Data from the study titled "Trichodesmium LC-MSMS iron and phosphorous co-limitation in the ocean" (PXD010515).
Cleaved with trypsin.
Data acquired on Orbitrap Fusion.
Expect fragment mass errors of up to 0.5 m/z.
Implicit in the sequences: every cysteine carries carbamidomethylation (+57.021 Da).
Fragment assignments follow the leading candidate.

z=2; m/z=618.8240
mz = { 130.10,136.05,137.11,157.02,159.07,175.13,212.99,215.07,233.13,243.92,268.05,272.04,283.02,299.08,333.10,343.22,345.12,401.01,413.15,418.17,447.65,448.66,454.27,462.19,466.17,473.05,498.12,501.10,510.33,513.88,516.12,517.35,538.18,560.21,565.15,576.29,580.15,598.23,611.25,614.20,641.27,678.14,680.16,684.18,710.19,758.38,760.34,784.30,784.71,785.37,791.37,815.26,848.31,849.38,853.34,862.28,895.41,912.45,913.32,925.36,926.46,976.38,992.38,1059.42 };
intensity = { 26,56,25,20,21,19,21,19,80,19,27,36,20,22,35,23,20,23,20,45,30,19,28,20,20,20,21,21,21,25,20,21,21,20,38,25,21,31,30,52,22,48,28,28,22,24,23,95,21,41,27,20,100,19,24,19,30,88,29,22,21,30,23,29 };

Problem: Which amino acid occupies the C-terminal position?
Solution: Arginine (R)

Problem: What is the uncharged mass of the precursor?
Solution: 1235.633 Da, which is the difference m/z − 1.00728 multiplied by 2.

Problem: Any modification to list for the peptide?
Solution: Modified: yes (oxidation on M7).

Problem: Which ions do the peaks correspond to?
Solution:
157.02,y(1)-H2O
175.13,y(1)
233.13,a(2)
272.04,y(2)-NH3
418.17,y(3)
565.15,y(4)
678.14,y(5)
791.37,y(6)
848.31,y(7)
849.38,y(7) M+1
976.38,y(8)

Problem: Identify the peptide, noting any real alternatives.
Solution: IFQGLLM[Oxidation]ENR
Probability correct: 0.99

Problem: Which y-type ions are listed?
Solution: y1, y3, y4, y5, y6, y7 and y8.

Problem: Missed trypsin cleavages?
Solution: It has none.

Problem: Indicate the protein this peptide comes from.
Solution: Beta-lactamase class A catalytic domain-containing protein (Tery_2711, Q111C5), residues 178 to 187.

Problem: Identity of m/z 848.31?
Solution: That's y(7) at m/z 848.31, in other words the last 7 residues (GLLMENR), charge 1+.